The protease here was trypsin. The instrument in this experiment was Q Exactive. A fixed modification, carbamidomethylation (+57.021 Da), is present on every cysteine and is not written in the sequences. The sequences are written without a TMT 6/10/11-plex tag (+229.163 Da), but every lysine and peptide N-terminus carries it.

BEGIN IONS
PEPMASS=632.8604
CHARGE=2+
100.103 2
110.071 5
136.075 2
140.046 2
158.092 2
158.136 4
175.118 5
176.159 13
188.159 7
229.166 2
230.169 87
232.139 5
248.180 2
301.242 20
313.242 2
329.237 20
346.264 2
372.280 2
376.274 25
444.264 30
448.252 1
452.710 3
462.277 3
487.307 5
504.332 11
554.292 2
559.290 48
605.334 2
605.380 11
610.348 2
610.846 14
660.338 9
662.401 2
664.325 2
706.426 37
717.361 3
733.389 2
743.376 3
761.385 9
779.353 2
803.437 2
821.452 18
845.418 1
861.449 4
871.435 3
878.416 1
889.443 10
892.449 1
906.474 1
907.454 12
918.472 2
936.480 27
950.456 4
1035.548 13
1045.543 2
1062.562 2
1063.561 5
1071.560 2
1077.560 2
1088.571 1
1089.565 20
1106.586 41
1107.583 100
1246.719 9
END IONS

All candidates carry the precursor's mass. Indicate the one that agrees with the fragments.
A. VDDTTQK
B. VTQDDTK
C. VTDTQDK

Option A, VDDTTQK.

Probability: 0.99
Matched peaks: cleaved tag at 230.169, a1 at 301.242, b1 at 329.237, y1 at 376.274, b2 at 444.264, y2-NH3 at 487.307, y2 at 504.332, b3 at 559.290, y3 at 605.380, b4 at 660.338, y4 at 706.426, a5 at 733.389, b5-H2O at 743.376, b5 at 761.385, y5-H2O at 803.437, y5 at 821.452, a6 at 861.449, b6-H2O at 871.435, b6 at 889.443, y6-H2O at 918.472, y6 at 936.480